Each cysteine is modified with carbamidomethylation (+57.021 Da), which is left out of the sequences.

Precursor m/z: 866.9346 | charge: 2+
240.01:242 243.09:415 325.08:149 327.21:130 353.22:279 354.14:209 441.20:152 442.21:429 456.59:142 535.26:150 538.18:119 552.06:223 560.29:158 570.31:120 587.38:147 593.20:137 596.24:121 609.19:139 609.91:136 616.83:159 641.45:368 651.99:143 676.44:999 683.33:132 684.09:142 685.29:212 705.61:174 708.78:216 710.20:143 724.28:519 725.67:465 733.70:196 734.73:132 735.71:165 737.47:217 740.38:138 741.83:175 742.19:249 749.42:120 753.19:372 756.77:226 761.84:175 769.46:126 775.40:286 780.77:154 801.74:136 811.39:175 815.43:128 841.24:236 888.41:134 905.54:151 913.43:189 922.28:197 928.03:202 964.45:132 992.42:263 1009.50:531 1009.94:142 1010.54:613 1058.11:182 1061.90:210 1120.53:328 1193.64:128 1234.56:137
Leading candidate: (-17.03)-QQLENQPTQIQASHK
Confidence in the match: 0.99
Alternatives: n/a
PTMs: cyclisation to pyroglutamate on the N-terminus | Theoretical neutral mass: 1731.8540 Da | Backbone bonds with an ion: 8 of 14 | Protein's organism: Trichodesmium erythraeum | Precursor neutral mass: 1731.855 Da | Stretches of unproven order: Q1-Q2, E4-N5, P7-T8, A12-K15
Peak annotations:
240.01 242 b2
243.09 415 ?
325.08 149 a3
327.21 130 ?
353.22 279 b3
354.14 209 ?
441.20 152 ?
442.21 429 y4
456.59 142 ?
535.26 150 ?
538.18 119 ?
552.06 223 ?
560.29 158 ?
570.31 120 y5
587.38 147 ?
593.20 137 ?
596.24 121 b5
609.19 139 ?
609.91 136 ?
616.83 159 ?
641.45 368 ?
651.99 143 ?
676.44 999 ?
683.33 132 y6
684.09 142 ?
685.29 212 ?
705.61 174 ?
708.78 216 ?
710.20 143 ?
724.28 519 b6
725.67 465 ?
733.70 196 ?
734.73 132 ?
735.71 165 ?
737.47 217 ?
740.38 138 ?
741.83 175 ?
742.19 249 ?
749.42 120 ?
753.19 372 ?
756.77 226 ?
761.84 175 ?
769.46 126 ?
775.40 286 ?
780.77 154 ?
801.74 136 ?
811.39 175 y7
815.43 128 ?
841.24 236 ?
888.41 134 ?
905.54 151 ?
913.43 189 ?
922.28 197 b8
928.03 202 ?
964.45 132 ?
992.42 263 ?
1009.50 531 y9
1009.94 142 ?
1010.54 613 ?
1058.11 182 ?
1061.90 210 ?
1120.53 328 y10-NH3
1193.64 128 ?
1234.56 137 y11-NH3

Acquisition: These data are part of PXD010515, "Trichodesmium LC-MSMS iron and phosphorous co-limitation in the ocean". The sample was prepared from Trichodesmium erythraeum IMS101. Conditions of this sample: strain: IMS101. The peptides result from digestion with trypsin. Mass spectrometer used: Orbitrap Fusion. MS2 resolution: low (0.5 m/z tolerance).